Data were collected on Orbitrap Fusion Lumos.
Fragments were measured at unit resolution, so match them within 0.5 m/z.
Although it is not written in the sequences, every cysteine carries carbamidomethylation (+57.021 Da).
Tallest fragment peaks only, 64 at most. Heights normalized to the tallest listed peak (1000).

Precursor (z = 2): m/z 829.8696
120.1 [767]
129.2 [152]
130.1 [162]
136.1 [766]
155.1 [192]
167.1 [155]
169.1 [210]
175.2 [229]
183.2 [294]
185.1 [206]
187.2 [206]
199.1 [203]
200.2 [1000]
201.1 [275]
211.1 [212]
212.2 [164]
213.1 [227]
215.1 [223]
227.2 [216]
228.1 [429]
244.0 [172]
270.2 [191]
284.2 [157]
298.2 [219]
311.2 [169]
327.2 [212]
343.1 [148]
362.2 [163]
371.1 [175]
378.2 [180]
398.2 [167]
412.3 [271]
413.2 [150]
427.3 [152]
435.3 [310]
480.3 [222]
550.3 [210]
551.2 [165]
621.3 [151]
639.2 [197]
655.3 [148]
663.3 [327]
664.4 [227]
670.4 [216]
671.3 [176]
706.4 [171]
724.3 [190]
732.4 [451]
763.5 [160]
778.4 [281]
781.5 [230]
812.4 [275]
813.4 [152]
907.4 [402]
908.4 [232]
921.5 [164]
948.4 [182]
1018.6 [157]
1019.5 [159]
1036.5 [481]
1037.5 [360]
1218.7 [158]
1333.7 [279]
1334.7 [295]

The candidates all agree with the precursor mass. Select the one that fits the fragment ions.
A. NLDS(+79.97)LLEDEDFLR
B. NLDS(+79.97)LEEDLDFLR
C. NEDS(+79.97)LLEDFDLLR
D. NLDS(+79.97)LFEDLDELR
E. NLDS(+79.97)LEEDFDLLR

Which one? B, NLDS(+79.97)LEEDLDFLR.

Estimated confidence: 99%
Peak assignments:
ion	m/z
y1	175.2
y3	435.3
y4	550.3
y5	663.3
y6	778.4
y7	907.4
y8	1036.5
b2	228.1
b3	343.1
y2-H2O	270.2
y11-H3PO4	1333.7
b2-NH3	211.1
b4-H3PO4	412.3
a2	200.2
immonium F	120.1
y7 13C	908.4
y8 13C	1037.5